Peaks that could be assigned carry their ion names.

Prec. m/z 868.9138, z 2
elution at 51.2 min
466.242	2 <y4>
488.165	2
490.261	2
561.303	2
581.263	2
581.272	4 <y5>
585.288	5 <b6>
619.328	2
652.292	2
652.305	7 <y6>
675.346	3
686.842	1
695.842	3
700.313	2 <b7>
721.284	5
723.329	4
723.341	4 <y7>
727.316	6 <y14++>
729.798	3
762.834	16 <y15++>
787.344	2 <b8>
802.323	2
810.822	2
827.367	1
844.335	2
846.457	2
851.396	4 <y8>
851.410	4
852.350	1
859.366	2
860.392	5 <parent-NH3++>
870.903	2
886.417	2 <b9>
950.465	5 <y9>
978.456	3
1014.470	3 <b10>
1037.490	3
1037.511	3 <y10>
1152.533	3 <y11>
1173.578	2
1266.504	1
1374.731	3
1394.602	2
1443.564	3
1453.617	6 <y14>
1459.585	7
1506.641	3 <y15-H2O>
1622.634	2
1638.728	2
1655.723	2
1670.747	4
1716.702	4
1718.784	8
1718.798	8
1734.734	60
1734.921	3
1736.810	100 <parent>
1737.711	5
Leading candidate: VLAGDEN(+0.98)SVQAADSFGR
Conf.: firm
Not ruled out: -
Chemical formula: C72H113N21O29; Theoretical neutral mass: 1735.8013 Da; Explained intensity: 52%; Measured neutral mass: 1735.813 Da; Order not shown by the fragments: V1-L2, G4-E6, S14-R17

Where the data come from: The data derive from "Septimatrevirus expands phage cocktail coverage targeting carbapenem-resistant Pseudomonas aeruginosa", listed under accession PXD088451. The protease used was trypsin. Run on timsTOF HT.